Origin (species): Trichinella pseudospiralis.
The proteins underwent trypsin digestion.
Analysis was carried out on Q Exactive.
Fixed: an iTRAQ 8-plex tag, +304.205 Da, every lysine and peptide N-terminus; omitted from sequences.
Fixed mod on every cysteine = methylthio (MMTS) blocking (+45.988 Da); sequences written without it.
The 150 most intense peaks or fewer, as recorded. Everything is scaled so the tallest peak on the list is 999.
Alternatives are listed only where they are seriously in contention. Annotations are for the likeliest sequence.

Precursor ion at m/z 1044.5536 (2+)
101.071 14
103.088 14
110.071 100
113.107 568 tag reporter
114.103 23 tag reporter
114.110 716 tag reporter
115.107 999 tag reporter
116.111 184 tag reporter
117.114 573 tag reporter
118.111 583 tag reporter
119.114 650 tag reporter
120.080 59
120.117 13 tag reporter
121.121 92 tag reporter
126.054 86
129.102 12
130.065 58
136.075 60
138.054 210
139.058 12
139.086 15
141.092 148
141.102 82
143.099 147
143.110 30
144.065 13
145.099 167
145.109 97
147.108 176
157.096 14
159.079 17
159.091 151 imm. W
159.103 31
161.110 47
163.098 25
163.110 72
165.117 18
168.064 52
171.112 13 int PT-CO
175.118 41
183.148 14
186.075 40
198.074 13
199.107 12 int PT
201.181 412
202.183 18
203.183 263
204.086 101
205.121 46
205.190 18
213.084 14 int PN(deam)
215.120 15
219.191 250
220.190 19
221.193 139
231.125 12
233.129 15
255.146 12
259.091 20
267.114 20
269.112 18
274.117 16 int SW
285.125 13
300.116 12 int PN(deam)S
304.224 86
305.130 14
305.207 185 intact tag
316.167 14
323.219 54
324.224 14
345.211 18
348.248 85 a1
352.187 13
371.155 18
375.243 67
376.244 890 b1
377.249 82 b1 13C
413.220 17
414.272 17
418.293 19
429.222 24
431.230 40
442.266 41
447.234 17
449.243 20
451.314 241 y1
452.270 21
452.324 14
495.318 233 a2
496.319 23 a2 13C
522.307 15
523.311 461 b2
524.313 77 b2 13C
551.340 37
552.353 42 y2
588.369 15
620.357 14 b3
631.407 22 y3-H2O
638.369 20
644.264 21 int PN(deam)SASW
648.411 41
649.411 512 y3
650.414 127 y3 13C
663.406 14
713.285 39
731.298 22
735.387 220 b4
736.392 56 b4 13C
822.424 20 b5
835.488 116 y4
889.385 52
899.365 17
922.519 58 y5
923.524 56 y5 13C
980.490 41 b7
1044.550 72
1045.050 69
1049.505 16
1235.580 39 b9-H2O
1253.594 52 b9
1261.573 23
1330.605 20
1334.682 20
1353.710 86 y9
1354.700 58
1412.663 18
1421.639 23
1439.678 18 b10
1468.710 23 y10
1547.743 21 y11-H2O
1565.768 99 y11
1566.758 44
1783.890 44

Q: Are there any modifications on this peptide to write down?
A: Yes. Modification list: deamidation on N4.

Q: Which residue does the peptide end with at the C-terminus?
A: That is lysine (K).

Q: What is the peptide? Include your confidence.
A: AFPN(deam)SASWSWPTK - 0.99